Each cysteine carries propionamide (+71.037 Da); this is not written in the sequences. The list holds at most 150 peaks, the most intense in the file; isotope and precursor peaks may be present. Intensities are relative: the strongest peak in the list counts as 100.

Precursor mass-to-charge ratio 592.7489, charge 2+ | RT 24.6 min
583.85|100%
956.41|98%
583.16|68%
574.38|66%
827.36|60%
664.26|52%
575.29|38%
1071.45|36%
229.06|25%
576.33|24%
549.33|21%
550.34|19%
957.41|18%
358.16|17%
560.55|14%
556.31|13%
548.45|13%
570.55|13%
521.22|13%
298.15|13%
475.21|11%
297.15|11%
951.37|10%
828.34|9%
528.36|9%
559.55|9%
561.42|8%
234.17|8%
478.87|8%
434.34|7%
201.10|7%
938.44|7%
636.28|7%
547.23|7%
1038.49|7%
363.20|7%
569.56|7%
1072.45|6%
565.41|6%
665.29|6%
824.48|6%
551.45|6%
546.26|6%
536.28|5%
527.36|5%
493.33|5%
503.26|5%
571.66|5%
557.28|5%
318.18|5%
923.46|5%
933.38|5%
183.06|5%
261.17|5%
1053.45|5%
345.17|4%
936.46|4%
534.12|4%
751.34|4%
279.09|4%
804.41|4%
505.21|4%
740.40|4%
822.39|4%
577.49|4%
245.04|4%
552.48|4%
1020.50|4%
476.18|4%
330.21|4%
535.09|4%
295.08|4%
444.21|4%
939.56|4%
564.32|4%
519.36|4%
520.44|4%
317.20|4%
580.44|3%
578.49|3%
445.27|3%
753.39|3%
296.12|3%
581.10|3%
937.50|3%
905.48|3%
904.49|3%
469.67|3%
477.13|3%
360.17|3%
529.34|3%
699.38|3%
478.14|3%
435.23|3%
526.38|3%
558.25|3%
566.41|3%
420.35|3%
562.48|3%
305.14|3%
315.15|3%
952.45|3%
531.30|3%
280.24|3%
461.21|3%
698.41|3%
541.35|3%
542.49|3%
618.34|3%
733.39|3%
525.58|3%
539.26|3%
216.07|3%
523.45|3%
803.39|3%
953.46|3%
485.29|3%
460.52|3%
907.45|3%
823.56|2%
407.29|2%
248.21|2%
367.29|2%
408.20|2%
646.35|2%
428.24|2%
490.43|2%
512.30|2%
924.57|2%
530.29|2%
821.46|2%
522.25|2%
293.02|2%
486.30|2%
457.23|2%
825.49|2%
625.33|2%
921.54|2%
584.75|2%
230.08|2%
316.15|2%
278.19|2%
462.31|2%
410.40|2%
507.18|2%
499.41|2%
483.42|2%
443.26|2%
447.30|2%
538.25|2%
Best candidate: IDEYDDAESK
How sure: 0.99
Modifications: none
Error: -4.1 ppm
Source protein: Trehalose-6-phosphate hydrolase (treA, Q184S7)
Position in protein: 380-389
Organism: Clostridioides difficile
Neutral mass: 1183.483 Da
Fragment assignments: a2 (201.10), b2 (229.06), y2 (234.17), a3 (330.21), b3 (358.16), y3 (363.20), b4-H2O (503.26), b4 (521.22), b4 isotope (522.25), y5-H2O (531.30), y5 (549.33), p-H2O++ (583.85), b5 (636.28), y6 (664.26), y6 isotope (665.29), b6 (751.34), b7 (822.39), b7 isotope (823.56), y7 (827.36), y7 isotope (828.34), b8-H2O (933.38), y8-H2O (938.44), y8-H2O isotope (939.56), b8 (951.37), b8 isotope (952.45), y8 (956.41), y8 isotope (957.41), b9 (1038.49), y9-H2O (1053.45), y9 (1071.45), y9 isotope (1072.45)

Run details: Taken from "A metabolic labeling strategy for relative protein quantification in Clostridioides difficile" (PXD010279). The sample analysed here came from Clostridioides difficile 630. Protein cleavage by trypsin. Recorded with CID fragmentation (instrument: LTQ Orbitrap Velos). Fragments were measured at unit resolution, so match them within 0.5 m/z.